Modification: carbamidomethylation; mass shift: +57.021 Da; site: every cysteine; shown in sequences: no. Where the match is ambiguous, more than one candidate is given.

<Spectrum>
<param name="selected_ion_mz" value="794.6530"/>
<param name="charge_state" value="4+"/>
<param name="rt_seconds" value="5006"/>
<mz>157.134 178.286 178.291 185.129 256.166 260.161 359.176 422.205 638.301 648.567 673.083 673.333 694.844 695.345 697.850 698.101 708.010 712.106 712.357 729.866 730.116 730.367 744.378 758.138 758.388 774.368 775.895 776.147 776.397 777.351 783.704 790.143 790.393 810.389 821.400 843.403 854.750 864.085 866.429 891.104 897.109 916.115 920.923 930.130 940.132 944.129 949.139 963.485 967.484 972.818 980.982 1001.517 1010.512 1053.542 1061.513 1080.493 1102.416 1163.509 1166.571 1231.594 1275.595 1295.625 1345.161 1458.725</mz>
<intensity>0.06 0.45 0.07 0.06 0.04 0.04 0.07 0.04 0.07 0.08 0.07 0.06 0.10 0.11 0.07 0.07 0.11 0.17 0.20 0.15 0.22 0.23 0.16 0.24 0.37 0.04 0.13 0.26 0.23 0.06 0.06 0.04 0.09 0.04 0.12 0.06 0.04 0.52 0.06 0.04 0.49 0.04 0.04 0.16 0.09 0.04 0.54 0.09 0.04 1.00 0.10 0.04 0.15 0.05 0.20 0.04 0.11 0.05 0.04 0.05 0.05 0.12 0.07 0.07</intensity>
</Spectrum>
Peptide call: GWEGVHWLDSEKPEQARDEVLQVVGAIAG (fairly confident, 90%)
Modified residues: none; Precursor error: +3.0 ppm; Explained intensity: 42%; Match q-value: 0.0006; Order not shown by the fragments: G1-D9, S10-V20, A28-G29
Explained peaks: 157.13 [AI-CO internal]; 185.13 [AI internal]; 256.17 [VVG internal]; 260.16 [y3]; 783.70 [b20+++]; 790.14 [prec-H2O++++]; 790.39 [prec-NH3++++]; 821.40 [b21+++]; 864.09 [b22+++]; 897.11 [b23+++]; 930.13 [b24+++]; 949.14 [b25+++]; 972.82 [b26+++]; 1010.51 [b27+++]; 1080.49 [b9]; 1231.59 [b21++]; 1295.63 [b22++]; 1345.16 [b23++]; 1458.73 [b26++]

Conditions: Sample organism: Escherichia coli. Recorded for this sample: fraction: peptide SEC fraction 7. Peptides were generated by digestion with trypsin. How were the spectra acquired? On Orbitrap Fusion Lumos, using HCD.